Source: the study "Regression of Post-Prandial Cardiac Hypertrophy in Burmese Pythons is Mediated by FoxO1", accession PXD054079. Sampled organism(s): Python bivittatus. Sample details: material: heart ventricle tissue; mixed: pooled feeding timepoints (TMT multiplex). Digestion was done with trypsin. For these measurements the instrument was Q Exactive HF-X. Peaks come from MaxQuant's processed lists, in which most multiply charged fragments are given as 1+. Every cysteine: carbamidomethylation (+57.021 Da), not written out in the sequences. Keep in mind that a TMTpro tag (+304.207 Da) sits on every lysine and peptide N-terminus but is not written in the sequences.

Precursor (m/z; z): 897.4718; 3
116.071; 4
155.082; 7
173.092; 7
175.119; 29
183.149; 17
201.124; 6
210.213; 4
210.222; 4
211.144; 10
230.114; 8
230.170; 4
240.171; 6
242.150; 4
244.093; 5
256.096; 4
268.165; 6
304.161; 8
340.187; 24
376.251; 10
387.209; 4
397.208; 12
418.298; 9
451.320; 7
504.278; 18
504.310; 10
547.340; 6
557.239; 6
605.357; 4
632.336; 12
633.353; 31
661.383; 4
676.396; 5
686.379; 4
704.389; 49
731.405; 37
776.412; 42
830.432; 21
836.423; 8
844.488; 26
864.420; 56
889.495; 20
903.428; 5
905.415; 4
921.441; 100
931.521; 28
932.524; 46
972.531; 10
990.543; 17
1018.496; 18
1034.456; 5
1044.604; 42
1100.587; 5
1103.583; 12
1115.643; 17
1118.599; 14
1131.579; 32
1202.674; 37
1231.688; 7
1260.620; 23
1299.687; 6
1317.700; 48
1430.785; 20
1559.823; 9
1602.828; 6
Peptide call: AQEACGPLEIDSALSLVQSLER
Confidence: 0.99
Molecular formula: C108[13C]7H193N29[15N]2O40S | Calculated monoisotopic mass: 2689.3917 Da | Explained intensity: 73% | From protein: Talin-1 isoform X1 (TLN1, A0A9F2WIY9) | Location: 1057-1078 | Taxon: Python bivittatus | Precursor neutral mass: 2689.394 Da | Stretches of unproven order: S19-L20
Annotated peaks:
* 175.12 = y1
* 304.16 = y2
* 504.28 = y4
* 632.34 = y5
* 731.41 = y6
* 844.49 = y7
* 931.52 = y8
* 1044.60 = y9
* 1115.64 = y10
* 1202.67 = y11
* 1317.70 = y12
* 1430.79 = y13
* 1559.82 = y14
* 376.25 = b1
* 504.31 = b2
* 633.35 = b3
* 704.39 = b4
* 864.42 = b5
* 921.44 = b6
* 1018.50 = b7
* 1131.58 = b8
* 1260.62 = b9
* 1299.69 = y12-H2O
* 686.38 = b4-H2O
* 903.43 = b6-H2O
* 605.36 = a3
* 676.40 = a4
* 836.42 = a5
* 1103.58 = a8
* 155.08 = internal GP
* 183.15 = internal PL-CO
* 201.12 = internal LS
* 211.14 = internal PL
* 268.17 = internal GPL
* 340.19 = internal PLE
* 397.21 = internal GPLE